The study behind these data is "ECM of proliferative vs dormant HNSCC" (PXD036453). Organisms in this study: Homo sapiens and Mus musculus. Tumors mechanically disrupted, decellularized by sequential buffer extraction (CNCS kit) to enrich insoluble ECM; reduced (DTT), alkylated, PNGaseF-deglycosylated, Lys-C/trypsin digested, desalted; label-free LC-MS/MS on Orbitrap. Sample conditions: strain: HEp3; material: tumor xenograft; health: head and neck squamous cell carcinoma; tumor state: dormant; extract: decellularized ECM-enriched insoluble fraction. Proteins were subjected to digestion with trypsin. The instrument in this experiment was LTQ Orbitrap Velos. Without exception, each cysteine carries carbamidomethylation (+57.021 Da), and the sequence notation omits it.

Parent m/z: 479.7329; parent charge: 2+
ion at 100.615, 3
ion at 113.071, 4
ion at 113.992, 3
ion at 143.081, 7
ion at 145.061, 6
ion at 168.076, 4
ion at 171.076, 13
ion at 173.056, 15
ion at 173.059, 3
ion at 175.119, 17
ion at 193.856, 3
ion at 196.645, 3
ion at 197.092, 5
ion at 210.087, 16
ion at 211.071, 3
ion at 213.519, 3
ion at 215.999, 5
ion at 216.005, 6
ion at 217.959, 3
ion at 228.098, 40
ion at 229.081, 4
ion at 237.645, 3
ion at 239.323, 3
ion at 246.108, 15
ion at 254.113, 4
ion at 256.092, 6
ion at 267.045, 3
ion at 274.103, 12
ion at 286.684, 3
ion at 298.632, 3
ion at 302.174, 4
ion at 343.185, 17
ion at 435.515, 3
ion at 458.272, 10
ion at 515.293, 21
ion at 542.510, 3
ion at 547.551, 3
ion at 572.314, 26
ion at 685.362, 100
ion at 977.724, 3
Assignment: DGTP(+15.99)GGP(+15.99)GIR
ID confidence: 75%
Competing matches: another sequence or form (25%)
Peak labels: [(685.362, "y7"), (228.098, "int(P(+15.99)GG)"), (572.314, "y6"), (515.293, "y5"), (343.185, "y7(2+)"), (175.119, "y1"), (246.108, "a3"), (173.056, "b2"), (171.076, "int(P(+15.99)G)"), (274.103, "b3"), (458.272, "y4"), (143.081, "int(P(+15.99)G-CO)"), (145.061, "a2"), (256.092, "b3-H2O")]